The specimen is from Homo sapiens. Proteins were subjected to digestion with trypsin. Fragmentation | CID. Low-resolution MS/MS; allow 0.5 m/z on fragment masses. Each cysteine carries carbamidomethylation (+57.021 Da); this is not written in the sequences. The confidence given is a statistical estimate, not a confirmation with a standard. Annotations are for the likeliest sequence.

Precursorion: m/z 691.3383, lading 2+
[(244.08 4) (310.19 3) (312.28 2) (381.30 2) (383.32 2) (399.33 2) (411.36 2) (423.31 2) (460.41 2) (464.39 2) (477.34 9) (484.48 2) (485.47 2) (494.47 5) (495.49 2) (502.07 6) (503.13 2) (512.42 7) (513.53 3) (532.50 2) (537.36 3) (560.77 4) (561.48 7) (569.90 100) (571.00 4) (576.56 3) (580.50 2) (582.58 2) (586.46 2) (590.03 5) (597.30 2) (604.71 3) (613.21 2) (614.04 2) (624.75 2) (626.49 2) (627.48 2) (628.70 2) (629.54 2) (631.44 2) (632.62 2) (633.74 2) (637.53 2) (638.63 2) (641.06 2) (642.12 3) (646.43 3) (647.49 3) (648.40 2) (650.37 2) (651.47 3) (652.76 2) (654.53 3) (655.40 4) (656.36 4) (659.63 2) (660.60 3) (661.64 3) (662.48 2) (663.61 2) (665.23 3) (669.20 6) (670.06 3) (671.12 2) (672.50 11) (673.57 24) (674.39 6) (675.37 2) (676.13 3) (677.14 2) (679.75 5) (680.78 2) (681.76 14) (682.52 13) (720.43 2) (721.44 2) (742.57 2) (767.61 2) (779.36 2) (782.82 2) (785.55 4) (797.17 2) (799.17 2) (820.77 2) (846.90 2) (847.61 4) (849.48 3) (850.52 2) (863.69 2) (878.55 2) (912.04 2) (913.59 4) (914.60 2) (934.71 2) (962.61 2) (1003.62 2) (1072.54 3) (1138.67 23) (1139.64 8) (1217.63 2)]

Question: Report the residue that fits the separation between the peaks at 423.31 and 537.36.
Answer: They sit 114.05 apart, and that matches asparagine (N) (residue mass 114.04).

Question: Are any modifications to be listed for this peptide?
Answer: Modifications to report: none.

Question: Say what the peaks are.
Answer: y2 (310.19); y3 (423.31); y4 (537.36); y6 (785.55); y7 (913.59); y9 (1138.67); y9 2+ (569.90); b2 (244.08); b5 (597.30); b9 (1072.54); y7 isotope (914.60); y9 isotope (1139.64)

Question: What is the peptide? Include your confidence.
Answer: DQPQQTFNIYK - fairly high, 95%

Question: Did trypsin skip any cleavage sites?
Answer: Missed sites: 0.

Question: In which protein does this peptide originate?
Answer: Stabilin-1 (STAB1, Q9NY15), residues 467 to 477.

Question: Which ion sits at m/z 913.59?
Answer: The signal at m/z 913.59 is annotated y7: the last 7 residues (QTFNIYK), charge 1+.

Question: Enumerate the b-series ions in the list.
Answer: b2, b5 and b9.